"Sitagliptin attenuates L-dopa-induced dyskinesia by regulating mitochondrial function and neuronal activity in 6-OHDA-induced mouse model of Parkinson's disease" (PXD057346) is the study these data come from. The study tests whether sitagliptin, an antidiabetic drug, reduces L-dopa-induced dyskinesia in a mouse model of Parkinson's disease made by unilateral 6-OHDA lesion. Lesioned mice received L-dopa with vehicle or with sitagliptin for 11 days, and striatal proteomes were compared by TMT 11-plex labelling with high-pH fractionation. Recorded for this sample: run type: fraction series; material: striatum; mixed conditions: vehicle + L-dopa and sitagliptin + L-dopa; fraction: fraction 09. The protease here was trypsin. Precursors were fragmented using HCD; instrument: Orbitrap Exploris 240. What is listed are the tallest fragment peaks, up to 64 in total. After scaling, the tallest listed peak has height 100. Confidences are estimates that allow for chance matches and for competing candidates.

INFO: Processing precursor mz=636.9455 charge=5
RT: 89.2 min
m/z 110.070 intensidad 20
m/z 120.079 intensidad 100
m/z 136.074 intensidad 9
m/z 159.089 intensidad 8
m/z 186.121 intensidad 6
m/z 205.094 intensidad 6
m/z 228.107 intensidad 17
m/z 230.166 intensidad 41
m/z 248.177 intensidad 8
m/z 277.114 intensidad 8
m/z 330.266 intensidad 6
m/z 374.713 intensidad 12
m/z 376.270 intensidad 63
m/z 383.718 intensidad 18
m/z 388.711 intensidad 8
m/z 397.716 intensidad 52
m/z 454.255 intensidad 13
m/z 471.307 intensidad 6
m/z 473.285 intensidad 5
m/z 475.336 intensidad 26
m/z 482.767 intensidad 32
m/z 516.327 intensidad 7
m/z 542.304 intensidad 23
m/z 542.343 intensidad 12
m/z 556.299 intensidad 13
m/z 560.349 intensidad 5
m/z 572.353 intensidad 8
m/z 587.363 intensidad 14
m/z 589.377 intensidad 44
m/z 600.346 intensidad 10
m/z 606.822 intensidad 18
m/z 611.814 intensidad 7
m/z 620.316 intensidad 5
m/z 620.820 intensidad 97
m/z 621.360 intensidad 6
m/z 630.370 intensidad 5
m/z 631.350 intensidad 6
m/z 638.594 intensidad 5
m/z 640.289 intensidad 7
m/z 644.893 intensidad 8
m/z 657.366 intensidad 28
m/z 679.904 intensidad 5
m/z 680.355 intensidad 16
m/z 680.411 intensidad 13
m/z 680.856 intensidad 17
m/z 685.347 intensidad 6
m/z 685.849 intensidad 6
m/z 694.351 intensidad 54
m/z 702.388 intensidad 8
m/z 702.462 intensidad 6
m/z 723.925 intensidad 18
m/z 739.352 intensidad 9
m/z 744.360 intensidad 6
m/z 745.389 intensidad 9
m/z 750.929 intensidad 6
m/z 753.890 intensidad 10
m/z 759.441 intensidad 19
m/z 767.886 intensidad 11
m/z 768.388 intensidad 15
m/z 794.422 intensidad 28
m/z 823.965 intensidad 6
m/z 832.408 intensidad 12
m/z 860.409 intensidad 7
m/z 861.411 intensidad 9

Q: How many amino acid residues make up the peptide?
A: Number of residues: 22.

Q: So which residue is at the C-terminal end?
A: Lysine (K)

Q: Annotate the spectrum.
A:
F immonium 120.079
b9(2+) 620.820
y1 376.270
b10(2+) 694.351
b5(2+) 397.716
y3 589.377
cleaved tag 230.166
b7(2+) 482.767
b4 657.366
b5 794.422
y2 475.336
H immonium 110.070
y10(2+) 759.441
y9(2+) 723.925
b11(2+) isotope 768.388
internal-ASAK[TMT6plex] 587.363
y8(2+) 680.411
b8(2+) 556.299
b6(2+) 454.255
b3 542.343
b12(2+) 832.408
b11(2+) 767.886
internal-FE 277.114
y7(2+) 644.893
y3-NH3 572.353
b5-H2O(2+) 388.711
internal-SAK[TMT6plex] 516.327
b9-H2O(2+) 611.814
b2 471.307
b10-H2O(2+) isotope 685.849
y4 702.462
y11(2+) 823.965
internal-SAK[TMT6plex]D 631.350
b10-H2O(2+) 685.347
y10-NH3(2+) 750.929
internal-GF 205.094
internal-K[TMT6plex]D 473.285

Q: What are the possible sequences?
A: [TMT6plex]-QLADHLGFEFFEASAK[TMT6plex]DNINVK[TMT6plex]
Match probability: 99%

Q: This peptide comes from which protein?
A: Ras-related protein Rab-3A (Rab3a, P63011), residues 152 to 173.

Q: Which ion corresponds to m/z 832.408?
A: Peak m/z 832.408 -> b12(2+): the first 12 residues (QLADHLGFEFFE), charge 2+.